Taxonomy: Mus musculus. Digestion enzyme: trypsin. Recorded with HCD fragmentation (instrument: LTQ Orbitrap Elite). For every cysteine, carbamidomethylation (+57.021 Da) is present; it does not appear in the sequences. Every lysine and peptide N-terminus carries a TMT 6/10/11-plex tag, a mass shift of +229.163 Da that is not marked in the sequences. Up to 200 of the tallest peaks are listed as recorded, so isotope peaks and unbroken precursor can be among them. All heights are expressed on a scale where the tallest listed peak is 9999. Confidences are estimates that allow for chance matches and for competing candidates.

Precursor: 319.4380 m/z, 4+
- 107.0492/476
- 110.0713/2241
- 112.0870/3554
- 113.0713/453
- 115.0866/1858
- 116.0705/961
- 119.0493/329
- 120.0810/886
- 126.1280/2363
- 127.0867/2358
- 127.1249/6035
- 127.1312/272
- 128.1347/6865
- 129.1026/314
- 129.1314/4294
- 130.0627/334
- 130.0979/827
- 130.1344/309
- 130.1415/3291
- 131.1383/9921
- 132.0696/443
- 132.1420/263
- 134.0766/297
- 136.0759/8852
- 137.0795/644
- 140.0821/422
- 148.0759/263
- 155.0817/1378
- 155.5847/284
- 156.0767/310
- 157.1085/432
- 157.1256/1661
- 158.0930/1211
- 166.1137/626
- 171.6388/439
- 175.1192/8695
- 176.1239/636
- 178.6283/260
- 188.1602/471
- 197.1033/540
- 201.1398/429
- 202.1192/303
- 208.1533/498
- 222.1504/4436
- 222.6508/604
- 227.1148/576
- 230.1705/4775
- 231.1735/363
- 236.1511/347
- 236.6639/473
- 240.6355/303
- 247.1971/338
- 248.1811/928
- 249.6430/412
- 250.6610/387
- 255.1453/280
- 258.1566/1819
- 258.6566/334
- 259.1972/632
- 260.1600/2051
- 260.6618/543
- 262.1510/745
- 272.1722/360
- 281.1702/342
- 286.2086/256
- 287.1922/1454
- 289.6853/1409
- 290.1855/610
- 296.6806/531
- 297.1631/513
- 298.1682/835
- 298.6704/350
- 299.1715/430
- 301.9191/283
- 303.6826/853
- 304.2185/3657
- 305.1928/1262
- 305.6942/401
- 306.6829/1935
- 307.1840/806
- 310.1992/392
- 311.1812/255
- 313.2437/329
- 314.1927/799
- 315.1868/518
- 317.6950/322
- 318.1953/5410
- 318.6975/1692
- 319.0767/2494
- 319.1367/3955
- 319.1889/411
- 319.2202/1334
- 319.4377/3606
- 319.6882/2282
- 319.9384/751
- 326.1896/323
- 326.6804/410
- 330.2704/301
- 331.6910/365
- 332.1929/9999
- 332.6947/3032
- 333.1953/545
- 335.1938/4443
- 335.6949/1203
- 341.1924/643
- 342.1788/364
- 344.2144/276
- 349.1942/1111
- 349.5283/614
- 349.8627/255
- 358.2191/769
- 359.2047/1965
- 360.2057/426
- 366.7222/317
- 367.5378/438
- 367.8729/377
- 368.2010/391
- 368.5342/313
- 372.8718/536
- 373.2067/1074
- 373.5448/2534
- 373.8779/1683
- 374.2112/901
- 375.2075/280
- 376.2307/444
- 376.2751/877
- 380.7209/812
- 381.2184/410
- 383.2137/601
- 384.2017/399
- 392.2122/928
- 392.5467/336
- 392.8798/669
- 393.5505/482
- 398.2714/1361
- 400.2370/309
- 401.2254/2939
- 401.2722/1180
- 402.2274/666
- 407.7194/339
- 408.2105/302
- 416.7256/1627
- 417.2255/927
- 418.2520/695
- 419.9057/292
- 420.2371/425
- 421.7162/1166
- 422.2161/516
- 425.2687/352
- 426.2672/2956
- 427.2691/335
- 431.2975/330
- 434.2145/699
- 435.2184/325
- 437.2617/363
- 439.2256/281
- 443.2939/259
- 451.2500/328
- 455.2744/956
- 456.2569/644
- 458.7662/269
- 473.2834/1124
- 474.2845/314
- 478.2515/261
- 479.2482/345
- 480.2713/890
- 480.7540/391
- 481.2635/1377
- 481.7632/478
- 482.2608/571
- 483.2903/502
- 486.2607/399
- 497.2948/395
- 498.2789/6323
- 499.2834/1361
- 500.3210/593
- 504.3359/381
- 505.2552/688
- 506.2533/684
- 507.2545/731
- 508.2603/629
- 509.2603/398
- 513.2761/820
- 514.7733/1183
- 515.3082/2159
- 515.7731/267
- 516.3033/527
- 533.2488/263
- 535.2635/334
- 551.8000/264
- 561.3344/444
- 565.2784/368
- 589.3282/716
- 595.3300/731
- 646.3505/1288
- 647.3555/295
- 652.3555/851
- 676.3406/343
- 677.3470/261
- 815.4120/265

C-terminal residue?
R, arginine.

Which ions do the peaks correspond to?
175.1192,y1 +R
166.1137,y2 2+ +R
418.2520,y3 +S
515.3082,y4 +P
258.1566,y4 2+
306.6829,y5 2+ +P
335.1938,y6 2+ +G
416.7256,y7 2+ +Y
287.1922,b1 +G
443.2939,b2 +R
222.1504,b2 2+
303.6826,b3 2+ +Y
332.1929,b4 2+ +G
380.7209,b5 2+ +P
157.1085,y1-H2O
158.0930,y1-NH3
314.1927,y2-NH3
401.2254,y3-NH3
497.2948,y4-H2O
498.2789,y4-NH3
249.6430,y4-NH3 2+
595.3300,y5-NH3
298.1682,y5-NH3 2+
652.3555,y6-NH3
326.1896,y6-H2O 2+
326.6804,y6-NH3 2+
815.4120,y7-NH3
407.7194,y7-H2O 2+
408.2105,y7-NH3 2+
486.2607,y8-NH3 2+
426.2672,b2-NH3
589.3282,b3-NH3
646.3505,b4-NH3
420.2371,b6-H2O 2+
259.1972,a1
319.4377,p 4+
127.0867,internal GP-CO
155.0817,internal GP
341.1924,internal PSR
112.0870,R-NH3 immonium
136.0759,Y immonium
230.1705,cleaved tag
126.1280,reporter
127.1249,reporter
127.1312,reporter
128.1347,reporter
129.1314,reporter
130.1344,reporter
130.1415,reporter
131.1383,reporter
132.1420,reporter isotope
137.0795,Y immonium isotope
176.1239,y1 isotope
222.6508,b2 2+ isotope
231.1735,cleaved tag isotope
258.6566,y4 2+ isotope
298.6704,y5-NH3 2+ isotope
307.1840,y5 2+ isotope
319.6882,p 4+ isotope
319.9384,p 4+ 2nd isotope
332.6947,b4 2+ isotope
333.1953,b4 2+ 2nd isotope
335.6949,y6 2+ isotope
402.2274,y3-NH3 isotope
417.2255,y7 2+ isotope
427.2691,b2-NH3 isotope
499.2834,y4-NH3 isotope
647.3555,b4-NH3 isotope

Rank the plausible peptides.
* GRYGPPSRR - firm

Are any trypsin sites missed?
Yes: after R2 and R8 (2 in all).

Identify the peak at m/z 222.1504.
The ion observed at m/z 222.1504 is b2 2+. It represents the first 2 residues (GR), charge 2+.

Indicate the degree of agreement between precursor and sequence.
m/z calculated: 319.4374. Resulting error: +1.8 ppm.